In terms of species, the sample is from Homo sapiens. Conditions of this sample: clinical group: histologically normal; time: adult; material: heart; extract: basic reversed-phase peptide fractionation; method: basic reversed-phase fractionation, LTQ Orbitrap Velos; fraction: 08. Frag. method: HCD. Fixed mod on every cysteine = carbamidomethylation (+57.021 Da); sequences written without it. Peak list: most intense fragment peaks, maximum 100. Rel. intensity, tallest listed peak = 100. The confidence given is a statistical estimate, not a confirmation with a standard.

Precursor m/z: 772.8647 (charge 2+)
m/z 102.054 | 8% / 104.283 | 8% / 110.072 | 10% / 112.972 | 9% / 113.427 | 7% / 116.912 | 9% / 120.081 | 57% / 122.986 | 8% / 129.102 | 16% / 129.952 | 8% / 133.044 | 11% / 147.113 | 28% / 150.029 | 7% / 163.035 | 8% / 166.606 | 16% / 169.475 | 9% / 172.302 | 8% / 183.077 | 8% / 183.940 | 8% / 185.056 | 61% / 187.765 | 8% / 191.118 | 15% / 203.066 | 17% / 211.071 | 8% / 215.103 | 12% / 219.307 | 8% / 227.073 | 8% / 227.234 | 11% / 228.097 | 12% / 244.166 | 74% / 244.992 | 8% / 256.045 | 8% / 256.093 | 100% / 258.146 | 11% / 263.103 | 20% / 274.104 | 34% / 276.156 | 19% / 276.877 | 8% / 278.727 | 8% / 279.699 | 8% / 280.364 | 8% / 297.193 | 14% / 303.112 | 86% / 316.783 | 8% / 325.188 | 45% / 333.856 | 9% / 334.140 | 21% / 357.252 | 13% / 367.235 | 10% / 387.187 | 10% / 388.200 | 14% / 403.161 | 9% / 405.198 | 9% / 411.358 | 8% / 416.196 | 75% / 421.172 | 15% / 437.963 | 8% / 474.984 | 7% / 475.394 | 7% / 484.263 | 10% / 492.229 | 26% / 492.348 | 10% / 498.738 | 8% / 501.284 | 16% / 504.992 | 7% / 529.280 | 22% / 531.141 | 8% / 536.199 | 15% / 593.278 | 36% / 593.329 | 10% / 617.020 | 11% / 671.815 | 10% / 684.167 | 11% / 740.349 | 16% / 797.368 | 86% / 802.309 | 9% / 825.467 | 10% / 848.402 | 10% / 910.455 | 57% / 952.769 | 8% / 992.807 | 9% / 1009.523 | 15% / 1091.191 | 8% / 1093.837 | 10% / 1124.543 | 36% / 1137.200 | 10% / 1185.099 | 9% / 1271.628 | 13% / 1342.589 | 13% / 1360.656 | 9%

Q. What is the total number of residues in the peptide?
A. Its length is 14 residues.

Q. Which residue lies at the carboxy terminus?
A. K, that is, lysine.

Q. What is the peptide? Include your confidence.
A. DSAFDVLGFTSEEK
Confidence in the match: near certain, 99%
Also possible: n/a

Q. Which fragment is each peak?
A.
- b3-H2O+, 256.093
- y7+, 797.368
- b2-H2O+, 185.056
- y8+, 910.455
- Imm-F, 120.081
- y10+, 1124.543
- y5+, 593.278
- b3+, 274.104
- y1+, 147.113
- y4+, 492.229
- int AFD, 334.140
- int FD, 263.103
- y2+, 276.156
- b2+, 203.066
- y1-H2O+, 129.102
- y6+, 740.349
- b4+, 421.172
- y9+, 1009.523
- b5+, 536.199
- int DV, 215.103
- y2-H2O+, 258.146
- y3-H2O+, 387.187
- y3+, 405.198
- b4-H2O+, 403.161
- Imm-E, 102.054